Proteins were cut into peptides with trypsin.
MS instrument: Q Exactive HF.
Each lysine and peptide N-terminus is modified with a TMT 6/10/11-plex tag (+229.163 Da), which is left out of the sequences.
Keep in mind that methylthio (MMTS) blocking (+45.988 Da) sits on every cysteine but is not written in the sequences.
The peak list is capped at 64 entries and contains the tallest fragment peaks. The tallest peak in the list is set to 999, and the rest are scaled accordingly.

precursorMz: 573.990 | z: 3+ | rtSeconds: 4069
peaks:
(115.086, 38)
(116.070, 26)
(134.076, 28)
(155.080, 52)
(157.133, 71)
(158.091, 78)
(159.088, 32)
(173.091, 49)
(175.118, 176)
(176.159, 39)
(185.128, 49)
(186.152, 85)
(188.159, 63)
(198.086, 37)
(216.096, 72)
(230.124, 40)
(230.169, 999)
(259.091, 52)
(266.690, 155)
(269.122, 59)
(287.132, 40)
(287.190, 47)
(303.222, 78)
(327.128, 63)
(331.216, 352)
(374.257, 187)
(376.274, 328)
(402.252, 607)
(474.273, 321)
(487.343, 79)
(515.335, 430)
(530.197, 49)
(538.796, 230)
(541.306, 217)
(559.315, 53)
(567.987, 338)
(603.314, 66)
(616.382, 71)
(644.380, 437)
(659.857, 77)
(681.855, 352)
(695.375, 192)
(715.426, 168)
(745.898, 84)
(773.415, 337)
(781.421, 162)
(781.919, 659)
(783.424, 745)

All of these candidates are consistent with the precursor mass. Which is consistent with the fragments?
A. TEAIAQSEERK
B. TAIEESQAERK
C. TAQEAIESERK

B = TAIEESQAERK.

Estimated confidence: 0.99
Peak assignments: 376.274 y1 | 266.690 y2(2+) | 474.273 y6(2+) | 538.796 y7(2+) | 603.314 y8(2+) | 659.857 y9(2+) | 695.375 y10(2+) | 331.216 b1 | 402.252 b2 | 515.335 b3 | 644.380 b4 | 773.415 b5 | 715.426 y4-17 | 303.222 a1 | 374.257 a2 | 487.343 a3 | 616.382 a4 | 567.987 prec-18(3+) | 157.133 internal AI-28 | 185.128 internal AI | 198.086 internal SQ-18 | 216.096 internal SQ | 259.091 internal EE | 269.122 internal SQA-18 | 287.132 internal SQA | 230.169 tag ion